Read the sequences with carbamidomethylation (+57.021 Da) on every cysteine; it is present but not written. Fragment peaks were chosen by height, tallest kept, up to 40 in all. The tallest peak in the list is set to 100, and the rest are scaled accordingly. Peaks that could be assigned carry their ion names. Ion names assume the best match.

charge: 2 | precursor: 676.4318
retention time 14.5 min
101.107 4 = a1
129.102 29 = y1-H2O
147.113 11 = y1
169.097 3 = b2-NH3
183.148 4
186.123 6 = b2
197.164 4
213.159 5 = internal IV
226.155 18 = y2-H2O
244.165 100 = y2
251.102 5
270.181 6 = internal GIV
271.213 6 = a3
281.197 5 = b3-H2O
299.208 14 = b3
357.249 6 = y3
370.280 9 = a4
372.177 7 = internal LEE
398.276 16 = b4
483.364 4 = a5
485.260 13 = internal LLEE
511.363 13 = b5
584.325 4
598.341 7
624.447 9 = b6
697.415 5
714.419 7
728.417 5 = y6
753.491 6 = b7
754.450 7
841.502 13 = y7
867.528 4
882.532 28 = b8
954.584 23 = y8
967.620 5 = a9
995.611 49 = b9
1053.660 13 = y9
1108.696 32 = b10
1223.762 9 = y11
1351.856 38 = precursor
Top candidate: KGIVLLEELLPK [firm]
PTMs: none; Calculated mass: 1350.8486 Da; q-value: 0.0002; Measured neutral mass: 1350.849 Da; Order not shown by the fragments: none

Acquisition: Proteolysis: trypsin. Spectra were acquired on Orbitrap Fusion Lumos.